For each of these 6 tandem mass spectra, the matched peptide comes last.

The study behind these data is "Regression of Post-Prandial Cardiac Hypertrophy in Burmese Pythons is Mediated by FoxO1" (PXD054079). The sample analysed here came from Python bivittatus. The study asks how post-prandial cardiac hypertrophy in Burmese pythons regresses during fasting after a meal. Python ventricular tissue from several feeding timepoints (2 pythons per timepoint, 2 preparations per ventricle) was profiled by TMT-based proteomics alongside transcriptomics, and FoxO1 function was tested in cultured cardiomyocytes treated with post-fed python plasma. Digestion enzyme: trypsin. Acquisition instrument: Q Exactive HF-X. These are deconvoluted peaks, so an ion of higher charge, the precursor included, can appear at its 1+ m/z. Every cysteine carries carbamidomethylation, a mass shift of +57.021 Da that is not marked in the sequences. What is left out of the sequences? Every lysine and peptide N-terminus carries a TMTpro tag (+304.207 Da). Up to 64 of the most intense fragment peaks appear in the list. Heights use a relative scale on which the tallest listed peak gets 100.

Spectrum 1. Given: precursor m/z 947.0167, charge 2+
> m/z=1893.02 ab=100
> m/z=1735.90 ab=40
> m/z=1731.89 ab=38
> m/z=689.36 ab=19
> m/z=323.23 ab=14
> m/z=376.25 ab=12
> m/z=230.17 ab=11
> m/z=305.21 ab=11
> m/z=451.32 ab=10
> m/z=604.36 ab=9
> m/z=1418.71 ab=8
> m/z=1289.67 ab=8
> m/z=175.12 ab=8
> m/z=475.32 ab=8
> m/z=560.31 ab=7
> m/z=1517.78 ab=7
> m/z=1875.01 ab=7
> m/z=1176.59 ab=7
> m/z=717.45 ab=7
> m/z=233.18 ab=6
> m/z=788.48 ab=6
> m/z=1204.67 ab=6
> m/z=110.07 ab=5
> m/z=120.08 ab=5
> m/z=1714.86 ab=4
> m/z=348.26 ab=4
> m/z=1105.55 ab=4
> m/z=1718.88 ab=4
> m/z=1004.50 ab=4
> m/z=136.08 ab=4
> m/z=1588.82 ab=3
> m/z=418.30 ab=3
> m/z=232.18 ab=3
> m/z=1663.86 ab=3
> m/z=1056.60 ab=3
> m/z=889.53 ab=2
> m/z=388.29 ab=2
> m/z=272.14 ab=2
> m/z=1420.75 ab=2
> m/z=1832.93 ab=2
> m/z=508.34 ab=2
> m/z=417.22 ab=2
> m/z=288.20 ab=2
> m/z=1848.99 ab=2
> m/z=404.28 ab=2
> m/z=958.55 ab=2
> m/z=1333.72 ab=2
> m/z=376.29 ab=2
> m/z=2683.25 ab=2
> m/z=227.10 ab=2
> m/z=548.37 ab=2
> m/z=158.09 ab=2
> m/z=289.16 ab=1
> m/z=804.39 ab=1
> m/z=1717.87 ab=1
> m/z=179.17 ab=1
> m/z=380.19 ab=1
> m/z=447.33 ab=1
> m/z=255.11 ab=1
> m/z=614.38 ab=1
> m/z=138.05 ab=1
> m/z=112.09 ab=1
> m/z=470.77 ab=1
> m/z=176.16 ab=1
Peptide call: AVELATSLDESLANR (99%)
Formula: C74[13C]7H138N20[15N]2O29 | Mass error: +0.7 ppm | Cleavages seen: 12 of 14 | Protein: N-alpha-acetyltransferase 15, NatA auxiliary subunit (NAA15, A0A9F2QY55)
Ion assignments: immonium R-NH3 at 112.09; y1-NH3 at 158.09; y1 at 175.12; y2-NH3 at 272.14; y2 at 289.16; tag ion at 305.21; a1 at 348.26; b1 at 376.25; a2 at 447.33; b2 at 475.32; y5 at 560.31; b3 at 604.36; y6 at 689.36; b4 at 717.45; b5 at 788.48; y7 at 804.39; b6 at 889.53; b7-H2O at 958.55; y9 at 1004.50; y10 at 1105.55; y11 at 1176.59; b9 at 1204.67; y12 at 1289.67; b10 at 1333.72; y13 at 1418.71; b11 at 1420.75; y14 at 1517.78; parent at 1893.02

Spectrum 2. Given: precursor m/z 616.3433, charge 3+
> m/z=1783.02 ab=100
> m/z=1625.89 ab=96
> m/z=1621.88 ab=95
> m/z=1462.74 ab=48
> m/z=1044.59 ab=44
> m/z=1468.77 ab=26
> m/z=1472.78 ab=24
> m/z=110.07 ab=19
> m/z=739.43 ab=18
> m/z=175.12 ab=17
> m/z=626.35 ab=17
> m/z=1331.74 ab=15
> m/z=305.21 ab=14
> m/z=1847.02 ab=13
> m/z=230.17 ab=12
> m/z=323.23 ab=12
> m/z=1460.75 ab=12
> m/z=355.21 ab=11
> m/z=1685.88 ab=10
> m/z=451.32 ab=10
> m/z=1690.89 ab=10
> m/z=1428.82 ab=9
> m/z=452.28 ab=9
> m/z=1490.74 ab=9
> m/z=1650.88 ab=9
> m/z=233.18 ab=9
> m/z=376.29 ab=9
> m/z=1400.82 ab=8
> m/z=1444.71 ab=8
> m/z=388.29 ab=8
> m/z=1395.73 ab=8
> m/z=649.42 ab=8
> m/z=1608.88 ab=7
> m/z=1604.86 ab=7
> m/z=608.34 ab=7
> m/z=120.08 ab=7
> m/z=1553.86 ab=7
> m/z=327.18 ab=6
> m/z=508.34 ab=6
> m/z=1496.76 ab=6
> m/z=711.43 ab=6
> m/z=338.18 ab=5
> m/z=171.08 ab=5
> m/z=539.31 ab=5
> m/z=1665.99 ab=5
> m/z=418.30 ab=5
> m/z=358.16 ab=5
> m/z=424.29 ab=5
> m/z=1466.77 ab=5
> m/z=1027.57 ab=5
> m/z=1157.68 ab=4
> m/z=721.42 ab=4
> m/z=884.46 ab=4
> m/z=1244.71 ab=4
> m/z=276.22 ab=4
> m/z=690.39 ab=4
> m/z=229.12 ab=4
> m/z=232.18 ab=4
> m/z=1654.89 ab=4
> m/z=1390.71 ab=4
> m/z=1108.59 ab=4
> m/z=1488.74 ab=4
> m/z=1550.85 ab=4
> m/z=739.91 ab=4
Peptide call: FSSLPCKPM(+15.99)R (90%)
Formula: C69[13C]14H137N17[15N]4O21S2 | Mass error: -0.5 ppm | Cleavages seen: 6 of 9 | Protein: Xin actin-binding repeat-containing protein 1-like (LOC103065898, A0A9F5MTW9)
Ion assignments: immonium F at 120.08; y1 at 175.12; tag ion at 305.21; y3-CH4SO at 355.21; a1 at 424.29; b1 at 452.28; b2 at 539.31; b3-H2O at 608.34; b3 at 626.35; a4 at 711.43; b4-H2O at 721.42; b4 at 739.43; y6-CH4SO at 1044.59; y6 at 1108.59; y7-CH4SO at 1157.68; y8-CH4SO at 1244.71; y9-CH4SO at 1331.74; y9 at 1395.73; a7 at 1400.82; b7 at 1428.82; b9-H2O at 1654.89; parent at 1847.02

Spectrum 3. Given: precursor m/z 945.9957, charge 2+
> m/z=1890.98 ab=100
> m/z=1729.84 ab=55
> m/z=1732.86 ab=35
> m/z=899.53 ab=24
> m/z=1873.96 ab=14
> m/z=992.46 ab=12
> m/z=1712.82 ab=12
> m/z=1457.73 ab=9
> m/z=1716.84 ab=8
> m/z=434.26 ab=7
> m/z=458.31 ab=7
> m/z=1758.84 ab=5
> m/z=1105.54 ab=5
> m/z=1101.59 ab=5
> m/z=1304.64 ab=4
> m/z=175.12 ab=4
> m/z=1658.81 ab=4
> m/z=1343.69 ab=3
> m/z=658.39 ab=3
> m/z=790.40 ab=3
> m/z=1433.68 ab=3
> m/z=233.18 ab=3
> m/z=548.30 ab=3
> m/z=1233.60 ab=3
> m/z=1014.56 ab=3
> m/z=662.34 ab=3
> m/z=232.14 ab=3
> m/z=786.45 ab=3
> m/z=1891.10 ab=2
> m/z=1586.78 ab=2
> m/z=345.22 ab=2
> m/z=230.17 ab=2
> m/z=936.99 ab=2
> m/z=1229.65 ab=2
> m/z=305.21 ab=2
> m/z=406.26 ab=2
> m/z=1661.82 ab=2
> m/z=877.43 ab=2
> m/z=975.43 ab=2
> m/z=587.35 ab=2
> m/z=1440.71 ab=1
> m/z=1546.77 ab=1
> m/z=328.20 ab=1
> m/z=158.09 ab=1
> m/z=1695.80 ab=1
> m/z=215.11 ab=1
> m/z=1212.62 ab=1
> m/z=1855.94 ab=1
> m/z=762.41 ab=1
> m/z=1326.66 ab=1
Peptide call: ENNQSDLQAELLGR (99%)
Formula: C72[13C]7H132N22[15N]2O29 | Mass error: +0.0 ppm | Cleavages seen: 13 of 13 | Protein: Nestin (NES, A0A9F2R6X5)
Ion assignments: y1-NH3 at 158.09; y1 at 175.12; y2-NH3 at 215.11; y2 at 232.14; tag ion at 305.21; y3-NH3 at 328.20; y3 at 345.22; a1 at 406.26; b1 at 434.26; y4 at 458.31; b2 at 548.30; y5 at 587.35; y6 at 658.39; b3 at 662.34; a4 at 762.41; y7 at 786.45; b4 at 790.40; b5 at 877.43; y8 at 899.53; parent-H2O^2 at 936.99; b6-NH3 at 975.43; b6 at 992.46; y9 at 1014.56; y10 at 1101.59; b7 at 1105.54; y11-NH3 at 1212.62; y11 at 1229.65; b8 at 1233.60; b9 at 1304.64; y12-NH3 at 1326.66; y12 at 1343.69; b10 at 1433.68; y13-NH3 at 1440.71; y13 at 1457.73; b11 at 1546.77; parent at 1890.98

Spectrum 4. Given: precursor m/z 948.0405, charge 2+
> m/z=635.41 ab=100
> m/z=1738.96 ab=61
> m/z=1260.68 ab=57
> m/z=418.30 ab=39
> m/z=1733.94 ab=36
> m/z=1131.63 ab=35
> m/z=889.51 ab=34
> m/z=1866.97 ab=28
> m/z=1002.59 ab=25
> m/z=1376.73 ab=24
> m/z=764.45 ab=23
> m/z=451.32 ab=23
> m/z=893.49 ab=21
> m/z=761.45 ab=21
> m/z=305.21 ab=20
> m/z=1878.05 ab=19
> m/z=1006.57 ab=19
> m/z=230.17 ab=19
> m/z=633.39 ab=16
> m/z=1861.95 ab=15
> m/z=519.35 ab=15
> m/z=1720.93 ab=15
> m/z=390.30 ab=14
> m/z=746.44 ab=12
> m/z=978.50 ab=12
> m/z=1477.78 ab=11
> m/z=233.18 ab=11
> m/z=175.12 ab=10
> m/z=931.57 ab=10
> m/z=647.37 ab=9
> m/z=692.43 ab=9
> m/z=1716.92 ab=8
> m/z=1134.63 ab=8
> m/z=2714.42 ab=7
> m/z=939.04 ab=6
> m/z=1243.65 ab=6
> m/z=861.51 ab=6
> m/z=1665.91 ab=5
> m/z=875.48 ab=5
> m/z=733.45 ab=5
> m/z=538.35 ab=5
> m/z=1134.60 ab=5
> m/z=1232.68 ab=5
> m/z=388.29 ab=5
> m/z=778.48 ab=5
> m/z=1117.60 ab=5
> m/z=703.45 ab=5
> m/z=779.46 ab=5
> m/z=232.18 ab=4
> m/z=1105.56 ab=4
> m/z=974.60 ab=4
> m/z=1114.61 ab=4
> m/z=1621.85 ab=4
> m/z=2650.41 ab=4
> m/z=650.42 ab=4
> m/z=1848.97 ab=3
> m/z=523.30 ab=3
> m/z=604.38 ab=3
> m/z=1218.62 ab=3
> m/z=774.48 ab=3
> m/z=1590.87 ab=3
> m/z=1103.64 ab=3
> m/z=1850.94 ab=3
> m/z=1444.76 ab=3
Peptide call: LTNQQLEEPSK (99%)
Formula: C70[13C]14H141N17[15N]4O27 | Mass error: +0.4 ppm | Cleavages seen: 10 of 10 | Protein: Cadherin-5 (CDH5, A0A9F5MT45)
Ion assignments: tag ion at 305.21; a1 at 390.30; b1 at 418.30; y1 at 451.32; b2 at 519.35; y2 at 538.35; b3 at 633.39; y3 at 635.41; a4 at 733.45; y4-H2O at 746.44; b4 at 761.45; y4 at 764.45; a5 at 861.51; y5-H2O at 875.48; b5 at 889.51; y5 at 893.49; parent-H2O^2 at 939.04; a6 at 974.60; b6 at 1002.59; y6 at 1006.57; a7 at 1103.64; b7-NH3 at 1114.61; y7-NH3 at 1117.60; b7 at 1131.63; y7 at 1134.63; a8 at 1232.68; b8-NH3 at 1243.65; b8 at 1260.68; y9 at 1376.73; b10 at 1444.76; y10 at 1477.78

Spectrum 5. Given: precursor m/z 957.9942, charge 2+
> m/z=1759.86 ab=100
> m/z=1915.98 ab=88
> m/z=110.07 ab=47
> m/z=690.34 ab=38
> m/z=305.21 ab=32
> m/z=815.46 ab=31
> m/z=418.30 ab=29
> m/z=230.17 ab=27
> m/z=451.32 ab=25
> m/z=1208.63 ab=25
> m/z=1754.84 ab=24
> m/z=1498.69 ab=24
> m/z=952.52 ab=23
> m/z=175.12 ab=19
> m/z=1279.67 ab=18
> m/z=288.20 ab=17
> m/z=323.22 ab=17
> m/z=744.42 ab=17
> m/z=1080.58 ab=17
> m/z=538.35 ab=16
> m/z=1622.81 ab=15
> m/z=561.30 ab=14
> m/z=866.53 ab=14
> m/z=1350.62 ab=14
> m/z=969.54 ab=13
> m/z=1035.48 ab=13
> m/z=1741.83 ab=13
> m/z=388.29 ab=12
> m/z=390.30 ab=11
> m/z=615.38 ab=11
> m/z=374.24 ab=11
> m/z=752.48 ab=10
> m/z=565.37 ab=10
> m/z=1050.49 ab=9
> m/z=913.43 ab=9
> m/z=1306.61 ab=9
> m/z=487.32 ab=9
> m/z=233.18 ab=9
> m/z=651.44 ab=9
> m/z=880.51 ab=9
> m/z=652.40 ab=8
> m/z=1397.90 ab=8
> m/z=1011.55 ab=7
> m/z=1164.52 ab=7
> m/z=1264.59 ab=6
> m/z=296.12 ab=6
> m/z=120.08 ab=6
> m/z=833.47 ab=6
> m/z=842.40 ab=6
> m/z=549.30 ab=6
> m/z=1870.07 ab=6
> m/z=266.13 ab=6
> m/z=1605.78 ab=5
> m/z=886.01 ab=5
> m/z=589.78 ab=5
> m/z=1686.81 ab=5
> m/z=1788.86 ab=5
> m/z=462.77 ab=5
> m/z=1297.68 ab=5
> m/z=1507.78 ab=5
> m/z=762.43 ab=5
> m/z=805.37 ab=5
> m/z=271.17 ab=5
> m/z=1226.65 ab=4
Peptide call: LFSVEMVDESGEIR (99%)
Formula: C77[13C]7H136N18[15N]2O28S | Mass error: +0.5 ppm | Cleavages seen: 11 of 13 | Protein: Replication protein A subunit (RPA1, A0A9F2WF78)
Ion assignments: immonium F at 120.08; y1 at 175.12; y2-NH3 at 271.17; y2 at 288.20; tag ion at 305.21; a1 at 390.30; b1 at 418.30; y5 at 561.30; b2 at 565.37; b3 at 652.40; y6 at 690.34; y7 at 805.37; b5 at 880.51; b6 at 1011.55; y9 at 1035.48; y10 at 1164.52; y12 at 1350.62

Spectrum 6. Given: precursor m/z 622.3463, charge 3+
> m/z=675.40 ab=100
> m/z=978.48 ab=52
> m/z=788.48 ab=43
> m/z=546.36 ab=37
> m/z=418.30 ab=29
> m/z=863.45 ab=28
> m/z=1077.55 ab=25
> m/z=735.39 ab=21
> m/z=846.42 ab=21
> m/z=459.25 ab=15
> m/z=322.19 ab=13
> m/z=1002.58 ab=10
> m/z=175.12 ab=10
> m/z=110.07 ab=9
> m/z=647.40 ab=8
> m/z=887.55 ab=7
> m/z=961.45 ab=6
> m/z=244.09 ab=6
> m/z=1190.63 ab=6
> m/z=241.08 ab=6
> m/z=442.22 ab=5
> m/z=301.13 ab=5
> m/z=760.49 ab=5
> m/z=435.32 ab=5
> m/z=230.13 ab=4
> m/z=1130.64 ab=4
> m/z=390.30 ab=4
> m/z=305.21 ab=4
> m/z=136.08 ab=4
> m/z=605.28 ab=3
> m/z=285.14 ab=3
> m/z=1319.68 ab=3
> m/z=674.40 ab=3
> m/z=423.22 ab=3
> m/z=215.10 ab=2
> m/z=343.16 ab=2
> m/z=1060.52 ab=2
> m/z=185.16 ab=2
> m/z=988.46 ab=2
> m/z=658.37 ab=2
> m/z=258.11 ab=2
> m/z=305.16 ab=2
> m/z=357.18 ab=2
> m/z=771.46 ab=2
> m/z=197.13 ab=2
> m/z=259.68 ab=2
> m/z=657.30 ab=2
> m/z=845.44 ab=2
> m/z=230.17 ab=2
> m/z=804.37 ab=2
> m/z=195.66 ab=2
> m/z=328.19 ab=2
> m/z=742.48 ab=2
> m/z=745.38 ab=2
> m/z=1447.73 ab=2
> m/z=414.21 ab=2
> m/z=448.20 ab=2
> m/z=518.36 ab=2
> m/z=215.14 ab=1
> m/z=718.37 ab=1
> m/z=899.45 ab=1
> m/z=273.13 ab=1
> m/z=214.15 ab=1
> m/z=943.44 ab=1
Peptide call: LQELVDQLYHFR (99%)
Formula: C80[13C]7H134N20[15N]2O23 | Mass error: +0.2 ppm | Cleavages seen: 10 of 11 | Protein: Tetratricopeptide repeat protein 5 (TTC5, A0A9F2WGS5)
Ion assignments: immonium H at 110.07; immonium Y at 136.08; y1 at 175.12; internal-VD at 215.10; y3^2 at 230.13; internal-DQ at 244.09; internal-QE at 258.11; internal-YH-CO at 273.13; internal-HF at 285.14; internal-YH at 301.13; y2-NH3 at 305.16; tag ion at 305.21; y2 at 322.19; internal-LVD at 328.19; internal-VDQ at 343.16; internal-DQL at 357.18; a1 at 390.30; internal-LYH at 414.21; b1 at 418.30; y3-NH3 at 442.22; internal-YHF at 448.20; y3 at 459.25; a2 at 518.36; b2 at 546.36; y4-NH3 at 605.28; a3 at 647.40; b3-NH3 at 658.37; b3 at 675.40; y5-NH3 at 718.37; y5 at 735.39; a4 at 760.49; b4-NH3 at 771.46; b4 at 788.48; y6-NH3 at 846.42; y6 at 863.45; b5 at 887.55; y7-NH3 at 961.45; y7 at 978.48; b6 at 1002.58; y8-NH3 at 1060.52; y8 at 1077.55; b7 at 1130.64; y9 at 1190.63; y10 at 1319.68; y11 at 1447.73